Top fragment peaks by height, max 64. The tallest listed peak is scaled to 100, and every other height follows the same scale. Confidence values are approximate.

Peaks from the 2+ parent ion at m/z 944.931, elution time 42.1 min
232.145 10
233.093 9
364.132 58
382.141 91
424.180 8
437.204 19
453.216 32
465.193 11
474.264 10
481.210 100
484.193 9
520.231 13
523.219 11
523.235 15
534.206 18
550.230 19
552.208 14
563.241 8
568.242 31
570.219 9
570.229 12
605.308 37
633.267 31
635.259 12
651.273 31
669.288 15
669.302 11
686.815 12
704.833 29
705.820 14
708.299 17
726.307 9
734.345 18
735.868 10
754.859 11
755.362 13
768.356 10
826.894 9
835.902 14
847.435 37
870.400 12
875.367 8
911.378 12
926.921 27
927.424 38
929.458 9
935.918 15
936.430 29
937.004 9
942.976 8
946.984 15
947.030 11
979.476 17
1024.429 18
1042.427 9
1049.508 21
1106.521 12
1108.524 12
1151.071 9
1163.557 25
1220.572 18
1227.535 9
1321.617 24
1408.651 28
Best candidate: MSYVSTGGGAMLEMLEGR
How sure: 99%
Calculated monoisotopic mass: 1887.8529 Da | Intensity explained: 65% | Bond coverage: 14 of 17 | Protein: Phosphoglycerate kinase (pgk, A0AAC9CYZ8) | Position in protein: 368-385 | Precursor neutral mass: 1887.847 Da | Residues whose order the peaks leave open: M1-S2, L15-E16, G17-R18
Explained peaks: b4 = 481.210, b3 = 382.141, b3-H2O = 364.132, y7 = 847.435, y5 = 605.308, a4 = 453.216, b6-H2O = 651.273, b5 = 568.242, prec-NH3^2 = 936.430, y14^2 = 704.833, y14 = 1408.651, y11 = 1163.557, y13 = 1321.617, y9 = 1049.508, b5-H2O = 550.230, int(SYVS) = 437.204, y12 = 1220.572, y6 = 734.345, b11-H2O = 1024.429, b7-H2O = 708.299, b6 = 669.288, prec-H2O^2 = 935.918, y16^2 = 835.902, y10 = 1106.521, b10 = 911.378, y17-H2O^2 = 870.400, y2 = 232.145, y4 = 474.264, y16-H2O^2 = 826.894, b7 = 726.307, b11 = 1042.427

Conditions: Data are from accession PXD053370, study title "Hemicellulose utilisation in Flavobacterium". The sample comes from Flavobacterium sp. F52. The digestion used trypsin. Analysis was carried out on Orbitrap Fusion.